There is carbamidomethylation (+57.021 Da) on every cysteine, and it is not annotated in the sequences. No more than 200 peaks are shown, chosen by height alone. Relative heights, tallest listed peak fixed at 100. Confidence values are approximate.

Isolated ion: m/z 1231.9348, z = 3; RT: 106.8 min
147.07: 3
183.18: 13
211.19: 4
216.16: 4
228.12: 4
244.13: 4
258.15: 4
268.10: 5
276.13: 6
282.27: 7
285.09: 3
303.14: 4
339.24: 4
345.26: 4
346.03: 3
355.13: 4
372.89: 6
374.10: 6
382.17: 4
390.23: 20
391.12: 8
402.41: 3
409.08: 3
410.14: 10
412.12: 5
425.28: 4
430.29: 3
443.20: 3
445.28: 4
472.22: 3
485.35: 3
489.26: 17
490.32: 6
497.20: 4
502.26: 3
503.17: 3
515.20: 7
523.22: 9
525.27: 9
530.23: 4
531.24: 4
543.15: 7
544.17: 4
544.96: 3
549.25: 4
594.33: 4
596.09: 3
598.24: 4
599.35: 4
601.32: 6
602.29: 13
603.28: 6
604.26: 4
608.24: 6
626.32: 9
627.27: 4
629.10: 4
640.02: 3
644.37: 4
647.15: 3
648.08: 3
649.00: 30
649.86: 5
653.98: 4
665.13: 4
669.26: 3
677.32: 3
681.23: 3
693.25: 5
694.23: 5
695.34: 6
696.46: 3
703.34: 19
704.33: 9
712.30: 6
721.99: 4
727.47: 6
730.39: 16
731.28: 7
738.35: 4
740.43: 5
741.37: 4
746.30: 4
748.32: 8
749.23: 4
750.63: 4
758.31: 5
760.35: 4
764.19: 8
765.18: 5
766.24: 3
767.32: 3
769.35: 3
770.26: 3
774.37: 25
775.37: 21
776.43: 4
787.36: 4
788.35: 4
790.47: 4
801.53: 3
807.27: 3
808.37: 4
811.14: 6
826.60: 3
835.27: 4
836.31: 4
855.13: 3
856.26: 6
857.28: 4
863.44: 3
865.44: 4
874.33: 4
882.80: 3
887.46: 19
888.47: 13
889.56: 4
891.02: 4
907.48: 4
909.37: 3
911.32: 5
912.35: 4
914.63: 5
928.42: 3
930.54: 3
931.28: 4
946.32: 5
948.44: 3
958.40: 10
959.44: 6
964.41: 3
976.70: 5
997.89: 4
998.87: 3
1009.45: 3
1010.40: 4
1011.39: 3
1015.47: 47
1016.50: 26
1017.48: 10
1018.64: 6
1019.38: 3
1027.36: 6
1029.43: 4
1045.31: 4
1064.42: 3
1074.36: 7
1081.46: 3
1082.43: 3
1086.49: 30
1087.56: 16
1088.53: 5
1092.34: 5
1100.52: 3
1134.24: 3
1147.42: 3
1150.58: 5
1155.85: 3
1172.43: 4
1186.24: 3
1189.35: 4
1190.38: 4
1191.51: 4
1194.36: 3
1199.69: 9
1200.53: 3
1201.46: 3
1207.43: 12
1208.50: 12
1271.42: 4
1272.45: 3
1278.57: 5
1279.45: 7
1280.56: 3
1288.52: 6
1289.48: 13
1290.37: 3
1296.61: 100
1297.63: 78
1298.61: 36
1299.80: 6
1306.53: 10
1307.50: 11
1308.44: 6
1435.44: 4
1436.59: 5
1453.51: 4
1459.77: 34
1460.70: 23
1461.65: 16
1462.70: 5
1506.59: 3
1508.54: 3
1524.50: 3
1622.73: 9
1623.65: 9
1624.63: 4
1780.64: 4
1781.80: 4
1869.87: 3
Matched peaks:
ion	m/z
y13	1296.61
y13 M+1	1297.63
y10	1015.47
y14	1459.77
y13²⁺	649.00
y11	1086.49
y10 M+1	1016.50
y7	774.37
y3	390.23
y8	887.46
y6	703.34
y4	489.26
y11 M+1	1087.56
y14²⁺ or a8	730.39
y5	602.29
y8 M+1	888.47
b13-NH3	1289.48
b12	1207.43
y9	958.40
b13	1306.53
b6-H2O	525.27
y12	1199.69
b7-H2O	626.32
y15	1622.73
y6 M+1	704.33
y15 M+1	1623.65
y3 M+1	391.12
b6	543.15
y2	276.13
y4 M+1	490.32
y5 M+1	603.28
y9 M+1	959.44
b13-H2O	1288.52
b8	758.31
b14-NH3	1436.59
b5-H2O	412.12
b7	644.37
b7-H2O M+1	627.27
b3	244.13
b14	1453.51
b4-H2O	355.13
y12 M+1	1200.53
y1	147.07
b15-H2O	1506.59
b13-NH3 M+1	1290.37
Peptide candidates:
1) AATEGLTNDGNYVFASGGTSGTYYPLAGAIATLVNEK, 99%
Elemental formula: C163H249N41O57
Calculated monoisotopic mass: 3692.7846 Da
Precursor error: -0.5 ppm
Bonds covered: 22 of 36
Residues whose order the peaks leave open: A1-T3, E4-L6, D9-Y12, A15-T22

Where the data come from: Source species: Filifactor alocis. The sample: material: cells; medium: fastidious anaerobe agar; time: 3 days; extract: tryptic digest (PreOmics iST). The protease used was trypsin. MS2 spectra: HCD, acquired on Orbitrap Fusion. Fragments were measured at unit resolution, so match them within 0.5 m/z.